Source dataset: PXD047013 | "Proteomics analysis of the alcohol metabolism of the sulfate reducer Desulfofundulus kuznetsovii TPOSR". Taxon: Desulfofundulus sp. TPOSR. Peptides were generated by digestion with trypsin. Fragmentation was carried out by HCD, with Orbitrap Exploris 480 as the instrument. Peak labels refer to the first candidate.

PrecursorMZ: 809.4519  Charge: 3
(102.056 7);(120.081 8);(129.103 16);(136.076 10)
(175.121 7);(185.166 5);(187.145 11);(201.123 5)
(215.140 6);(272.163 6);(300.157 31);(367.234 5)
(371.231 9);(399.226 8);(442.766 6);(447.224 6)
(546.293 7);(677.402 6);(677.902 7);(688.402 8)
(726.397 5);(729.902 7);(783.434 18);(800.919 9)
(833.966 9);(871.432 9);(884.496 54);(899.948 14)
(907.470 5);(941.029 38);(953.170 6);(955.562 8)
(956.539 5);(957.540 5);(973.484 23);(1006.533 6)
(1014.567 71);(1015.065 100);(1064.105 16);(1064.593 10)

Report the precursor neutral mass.
A neutral mass of 2425.334 Da follows from (m/z − 1.00728) × 3.

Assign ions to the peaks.
175.121 [y1] | 688.402 [y6] | 442.766 [y8++] | 955.562 [y9] | 677.402 [y12++] | 783.434 [y14++] | 833.966 [y15++] | 884.496 [y16++] | 941.029 [y17++] | 1014.567 [y18++] | 1064.105 [y19++] | 300.157 [b3] | 399.226 [b4] | 546.293 [b5] | 726.397 [y13-NH3++] | 272.163 [a3] | 371.231 [a4] | 187.145 [int IT-CO] | 215.140 [int IT] | 102.056 [imm(E)] | 120.081 [imm(F)] | 677.902 [y12++ isotope] | 1015.065 [y18++ isotope]

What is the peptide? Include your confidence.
{"ADLVFITTPDREIAPVSELIAR": "99%"}

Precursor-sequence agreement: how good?
The error is +5.0 ppm relative to the theoretical m/z of 809.4478.

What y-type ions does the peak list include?
y1, y6, y8, y9, y12, y14, y15, y16, y17, y18 and y19.